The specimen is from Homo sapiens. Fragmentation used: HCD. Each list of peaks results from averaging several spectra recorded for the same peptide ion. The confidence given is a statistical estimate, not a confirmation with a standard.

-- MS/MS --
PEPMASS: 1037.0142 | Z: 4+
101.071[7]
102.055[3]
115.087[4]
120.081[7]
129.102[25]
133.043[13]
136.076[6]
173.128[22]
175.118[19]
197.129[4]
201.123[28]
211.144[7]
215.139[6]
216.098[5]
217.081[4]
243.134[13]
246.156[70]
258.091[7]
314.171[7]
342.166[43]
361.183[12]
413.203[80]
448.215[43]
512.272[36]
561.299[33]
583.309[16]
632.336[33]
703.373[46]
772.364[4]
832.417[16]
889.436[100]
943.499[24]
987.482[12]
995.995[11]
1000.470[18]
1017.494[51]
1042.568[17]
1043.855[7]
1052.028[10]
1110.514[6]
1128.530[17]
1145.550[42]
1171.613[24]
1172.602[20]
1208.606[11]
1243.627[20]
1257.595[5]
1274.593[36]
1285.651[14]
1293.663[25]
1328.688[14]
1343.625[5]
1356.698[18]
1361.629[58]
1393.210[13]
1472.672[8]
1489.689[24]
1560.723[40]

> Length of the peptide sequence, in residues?
The peptide has 38 residues.

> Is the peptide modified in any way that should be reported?
Yep: carbamidomethylation on C14.

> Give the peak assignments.
889.44	y9
246.16	y2
1361.63	y13
1017.49	y10
703.37	y7
448.22	y4
1145.55	y11
1560.72	y15
1274.59	y12
561.30	y5
632.34	y6
201.12	internal LS
943.50	b8
1171.61	b10
1489.69	y14
173.13	internal LS-CO
1243.63	b22^2
1172.60	b10 isotope
175.12	y1
1356.70	b12
1000.47	y10-NH3
1128.53	y11-NH3
1042.57	b9
832.42	y8
1328.69	b24^2
1285.65	b11
133.04	C(cam) immonium
243.13	internal LE
987.48	b17^2
361.18	y3
1472.67	y14-NH3
314.17	internal LEA
101.07	Q immonium
215.14	internal LT
216.10	y4-NH3^2
1343.63	y13-H2O
197.13	internal LT-H2O
217.08	internal SE
102.06	E immonium

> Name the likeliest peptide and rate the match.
{"MIQRLTAEVENAKC[+57.0215]QNSKLEAAVAQSEQQGEAALSDAR": 0.99}

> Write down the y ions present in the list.
y1, y2, y3, y4, y5, y6, y7, y8, y9, y10, y11, y12, y13, y14 and y15.

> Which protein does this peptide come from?
Keratin, type II cuticular Hb3 (KRT83, P78385), residues 333 to 370; number of other genes with the same peptide: 3.

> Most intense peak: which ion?
Ion y9 is the peak at m/z 889.436: the last 9 residues (GEAALSDAR), charge 1+.

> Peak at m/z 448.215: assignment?
What appears at m/z 448.215 is y4, namely the last 4 residues (SDAR), charge 1+.